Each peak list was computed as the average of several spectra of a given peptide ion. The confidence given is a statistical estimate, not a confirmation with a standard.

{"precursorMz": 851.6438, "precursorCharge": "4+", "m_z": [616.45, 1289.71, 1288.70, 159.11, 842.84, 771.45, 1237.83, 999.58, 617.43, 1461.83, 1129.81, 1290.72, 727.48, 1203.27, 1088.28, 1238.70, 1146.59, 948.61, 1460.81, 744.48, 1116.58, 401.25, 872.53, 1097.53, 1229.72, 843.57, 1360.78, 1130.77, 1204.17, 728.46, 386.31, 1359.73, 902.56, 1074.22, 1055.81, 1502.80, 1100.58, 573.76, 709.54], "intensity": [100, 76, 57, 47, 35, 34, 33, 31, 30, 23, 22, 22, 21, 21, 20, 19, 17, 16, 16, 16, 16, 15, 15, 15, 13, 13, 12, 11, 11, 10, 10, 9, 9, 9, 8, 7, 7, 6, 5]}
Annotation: 616.45 [y6], 744.48 [y7], 1116.58 [y10], 1229.72 [y11], 1502.80 [y14], 1129.81 [y20 2+], 1203.27 [y21 2+], 401.25 [b3], 771.45 [b6], 999.58 [b8], 1146.59 [b9], 573.76 [b9 2+], 1088.28 [b18 2+], 1237.83 [b21 2+], 727.48 [y7-NH3], 872.53 [a7], 386.31 [y4-H2O or b6 2+], 159.11 [imm(W)], 617.43 [y6 isotope], 728.46 [y7-NH3 isotope]
What it could be:
* REDLEQEVM[+15.9949]IDGWFHTGDIGEWQPDGSLK, probability 90%
Elemental formula: C149H219N39O51S
Calculated mass: 3402.5463 Da
Explained intensity: 57%
Residues whose order the peaks leave open: R1-D3, L4-Q6, E7-V8, I10-H15, T16-D18, G20-E21, P24-K29

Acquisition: Taxon: Zea mays. Spectra were acquired by HCD fragmentation. Fragment tolerance: 0.5 m/z.